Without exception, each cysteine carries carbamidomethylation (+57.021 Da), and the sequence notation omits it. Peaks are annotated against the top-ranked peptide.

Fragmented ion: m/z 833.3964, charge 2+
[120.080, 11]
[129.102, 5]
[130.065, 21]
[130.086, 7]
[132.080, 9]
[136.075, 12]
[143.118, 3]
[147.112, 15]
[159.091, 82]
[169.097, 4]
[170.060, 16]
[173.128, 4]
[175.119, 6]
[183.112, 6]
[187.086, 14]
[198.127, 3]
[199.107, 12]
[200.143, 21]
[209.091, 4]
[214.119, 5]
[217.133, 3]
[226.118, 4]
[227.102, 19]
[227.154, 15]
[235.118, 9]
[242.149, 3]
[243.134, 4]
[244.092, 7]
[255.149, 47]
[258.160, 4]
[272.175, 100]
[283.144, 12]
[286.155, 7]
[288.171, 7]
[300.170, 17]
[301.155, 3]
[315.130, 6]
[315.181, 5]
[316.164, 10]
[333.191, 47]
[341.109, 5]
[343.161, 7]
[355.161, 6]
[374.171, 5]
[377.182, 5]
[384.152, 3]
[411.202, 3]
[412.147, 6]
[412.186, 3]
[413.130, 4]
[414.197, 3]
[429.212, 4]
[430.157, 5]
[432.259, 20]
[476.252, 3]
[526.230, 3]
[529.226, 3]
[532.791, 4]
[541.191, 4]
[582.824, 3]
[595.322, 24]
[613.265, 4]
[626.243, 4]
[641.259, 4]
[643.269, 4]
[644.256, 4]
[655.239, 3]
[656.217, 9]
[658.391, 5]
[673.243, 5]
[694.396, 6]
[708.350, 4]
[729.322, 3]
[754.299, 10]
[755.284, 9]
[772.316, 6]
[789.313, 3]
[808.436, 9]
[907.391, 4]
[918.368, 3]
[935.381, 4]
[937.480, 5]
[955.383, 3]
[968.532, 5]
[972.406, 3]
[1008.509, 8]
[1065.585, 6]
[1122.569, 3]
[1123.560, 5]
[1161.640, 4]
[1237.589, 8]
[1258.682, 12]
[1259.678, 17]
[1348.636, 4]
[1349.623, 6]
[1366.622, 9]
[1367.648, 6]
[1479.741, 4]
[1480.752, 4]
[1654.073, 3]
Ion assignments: y1 +K at 147.112, y2 +W at 333.191, y3 +V at 432.259, y4 +Y at 595.322, y5 +V at 694.396, y6 +N at 808.436, y7 +E at 937.480, y8 +A at 1008.509, y9 +N at 1122.569, y10 +D at 1237.589, y11 +Q[Deamidated] at 1366.622, b2 +WL at 300.170, b3 +Q[Deamidated] at 429.212, b6 +DNA at 729.322, b8 +EN at 972.406, y1-H2O at 129.102, y1-NH3 at 130.086, y2-H2O at 315.181, y2-NH3 at 316.164, b3-H2O at 411.202, b3-NH3 at 412.186, b4-H2O at 526.230, b5-NH3 at 641.259, b8-NH3 at 955.383, a2 at 272.175, internal-NV at 214.119, internal-LQ[Deamidated] at 243.134, internal-EN at 244.092, internal-VW-CO at 258.160, internal-VW at 286.155, internal-NAE at 315.130, internal-ENV at 343.161, internal-NVY at 377.182, internal-AENV at 414.197, internal-Q[Deamidated]DNA at 430.157, internal-NVYV at 476.252, immonium Y at 136.075, immonium W at 159.091
Peptide matches:
- WLQ[Deamidated]DNAENVYVWK: 0.99
Mods: deamidation on Q3; Elemental formula: C78H108N18O23; Calculated monoisotopic mass: 1664.7835 Da; Precursor error: -3.1 ppm; Share of listed intensity explained: 51%; Protein: Platelet glycoprotein Ib alpha chain (GP1BA, P07359); Position in protein: 235-247

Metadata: Sample from Homo sapiens. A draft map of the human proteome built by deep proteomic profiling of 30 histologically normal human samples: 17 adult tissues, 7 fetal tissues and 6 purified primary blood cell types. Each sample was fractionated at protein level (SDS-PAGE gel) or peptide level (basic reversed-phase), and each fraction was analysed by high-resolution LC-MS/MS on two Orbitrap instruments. Sample details: clinical group: histologically normal; time: adult; material: platelets; extract: SDS-PAGE gel protein fractionation; method: gel fractionation, LTQ Orbitrap Elite; fraction: 04. Peptides were produced with trypsin as the protease. Fragmentation was done with HCD.